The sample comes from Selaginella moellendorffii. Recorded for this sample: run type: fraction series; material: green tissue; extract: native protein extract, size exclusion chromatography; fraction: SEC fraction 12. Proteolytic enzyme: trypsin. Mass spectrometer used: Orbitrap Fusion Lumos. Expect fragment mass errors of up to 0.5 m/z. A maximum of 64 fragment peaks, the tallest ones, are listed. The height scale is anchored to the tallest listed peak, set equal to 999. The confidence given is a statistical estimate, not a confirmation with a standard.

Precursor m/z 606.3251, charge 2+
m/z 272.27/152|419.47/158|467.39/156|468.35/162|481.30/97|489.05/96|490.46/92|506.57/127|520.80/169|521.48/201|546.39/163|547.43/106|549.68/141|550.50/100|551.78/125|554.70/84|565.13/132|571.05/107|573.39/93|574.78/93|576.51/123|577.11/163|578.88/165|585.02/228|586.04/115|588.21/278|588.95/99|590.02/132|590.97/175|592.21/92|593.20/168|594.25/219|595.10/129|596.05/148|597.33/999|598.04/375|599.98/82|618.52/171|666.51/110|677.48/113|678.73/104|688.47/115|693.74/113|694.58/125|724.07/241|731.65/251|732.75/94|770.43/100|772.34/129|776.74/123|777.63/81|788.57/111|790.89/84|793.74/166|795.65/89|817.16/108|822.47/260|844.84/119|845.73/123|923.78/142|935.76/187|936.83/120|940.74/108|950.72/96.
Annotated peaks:
y5: 546.39
y7: 822.47
y8: 935.76
b5: 666.51
b8: 950.72
precursor-H2O^2+: 597.33
y8 13C: 936.83
Candidates:
#1 YLLEFGQVSR: very high, 98%
Elemental formula: C56H86N14O16
Calculated monoisotopic mass: 1210.6346 Da
Error: +0.8 ppm
Matched intensity: 20%
Bond coverage: 4 of 9
Order not fixed by the main ion series: Y1-L2, E4-F5, G6-V8, S9-R10